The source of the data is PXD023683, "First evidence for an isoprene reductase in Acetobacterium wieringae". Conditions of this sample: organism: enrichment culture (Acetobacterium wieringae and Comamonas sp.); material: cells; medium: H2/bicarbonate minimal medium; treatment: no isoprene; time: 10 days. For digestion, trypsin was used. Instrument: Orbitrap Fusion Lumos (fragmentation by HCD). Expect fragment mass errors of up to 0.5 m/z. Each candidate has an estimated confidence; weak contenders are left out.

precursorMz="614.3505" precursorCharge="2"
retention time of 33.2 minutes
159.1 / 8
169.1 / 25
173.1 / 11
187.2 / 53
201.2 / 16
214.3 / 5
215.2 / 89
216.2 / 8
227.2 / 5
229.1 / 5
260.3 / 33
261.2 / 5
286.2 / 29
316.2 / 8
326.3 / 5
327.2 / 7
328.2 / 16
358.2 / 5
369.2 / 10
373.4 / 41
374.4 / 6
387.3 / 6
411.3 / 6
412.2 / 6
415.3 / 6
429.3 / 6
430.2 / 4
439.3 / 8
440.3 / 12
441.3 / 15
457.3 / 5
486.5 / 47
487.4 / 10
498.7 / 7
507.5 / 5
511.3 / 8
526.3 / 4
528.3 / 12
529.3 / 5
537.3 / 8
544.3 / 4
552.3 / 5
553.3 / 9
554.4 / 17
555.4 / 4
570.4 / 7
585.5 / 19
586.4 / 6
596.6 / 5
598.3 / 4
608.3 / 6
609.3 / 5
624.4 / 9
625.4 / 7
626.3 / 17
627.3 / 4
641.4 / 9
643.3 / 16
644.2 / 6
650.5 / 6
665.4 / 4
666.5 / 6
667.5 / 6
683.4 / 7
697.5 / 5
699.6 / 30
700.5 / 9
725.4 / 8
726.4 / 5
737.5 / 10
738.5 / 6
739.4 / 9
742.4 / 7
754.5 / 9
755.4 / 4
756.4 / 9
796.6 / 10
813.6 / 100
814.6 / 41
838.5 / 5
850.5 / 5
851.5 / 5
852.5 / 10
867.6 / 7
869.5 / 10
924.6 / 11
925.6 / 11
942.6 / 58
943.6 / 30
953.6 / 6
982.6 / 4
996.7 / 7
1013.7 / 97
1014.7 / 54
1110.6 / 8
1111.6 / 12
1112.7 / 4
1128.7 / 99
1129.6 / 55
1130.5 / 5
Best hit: VDAENNVLLIK
Confidence: secure, 99%
Molecular formula: C54H94N14O18
Calculated mass: 1226.6871 Da
Precursor mass error: -0.5 ppm
Backbone bonds with an ion: 9 of 10
Precursor neutral mass: 1226.686 Da
Stretches of unproven order: I10-K11
Peak labels:
187.2	a2
215.2	b2
260.3	y2
286.2	b3
373.4	y3
374.4	y3 iso1
387.3	a4
415.3	b4
486.5	y4
487.4	y4 iso1
511.3	b5-18
529.3	b5
585.5	y5
586.4	y5 iso1
626.3	b6-17
627.3	b6-17 iso1
643.3	b6
644.2	b6 iso1
699.6	y6
700.5	y6 iso1
725.4	b7-17
726.4	b7-17 iso1
742.4	b7
796.6	y7-17
813.6	y7
814.6	y7 iso1
838.5	b8-17
924.6	y8-18
942.6	y8
943.6	y8 iso1
996.7	y9-17
1013.7	y9
1014.7	y9 iso1
1110.6	y10-18
1111.6	y10-17
1112.7	y10-17 iso1
1128.7	y10
1129.6	y10 iso1